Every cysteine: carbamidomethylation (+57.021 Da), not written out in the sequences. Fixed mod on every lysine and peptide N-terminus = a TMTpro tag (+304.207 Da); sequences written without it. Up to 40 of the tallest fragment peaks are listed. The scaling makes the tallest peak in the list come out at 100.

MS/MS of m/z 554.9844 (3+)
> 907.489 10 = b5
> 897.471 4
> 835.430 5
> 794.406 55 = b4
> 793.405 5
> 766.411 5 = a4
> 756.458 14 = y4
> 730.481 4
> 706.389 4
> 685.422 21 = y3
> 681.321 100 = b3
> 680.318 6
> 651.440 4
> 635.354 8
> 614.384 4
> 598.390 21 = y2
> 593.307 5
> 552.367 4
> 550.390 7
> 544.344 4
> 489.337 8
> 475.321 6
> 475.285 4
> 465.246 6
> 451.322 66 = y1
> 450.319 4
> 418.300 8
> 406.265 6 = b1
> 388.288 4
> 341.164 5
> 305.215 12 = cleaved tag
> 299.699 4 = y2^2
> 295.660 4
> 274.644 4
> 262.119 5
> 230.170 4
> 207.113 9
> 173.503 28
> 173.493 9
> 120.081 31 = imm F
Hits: {"TCDLLASFK": 0.99}
PTMs: only the fixed ones
Elemental formula: C62[13C]14H125N13[15N]4O21S
Theoretical neutral mass: 1661.9308 Da
Bonds covered: 7 of 8
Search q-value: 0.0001
Measured neutral mass: 1661.931 Da
Residues the ladder does not order: C2-D3

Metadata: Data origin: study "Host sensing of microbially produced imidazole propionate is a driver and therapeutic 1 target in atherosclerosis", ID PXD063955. Taxon: Mus musculus. Peptides were produced with trypsin as the protease. Fragmentation by HCD; spectra measured on Orbitrap Fusion.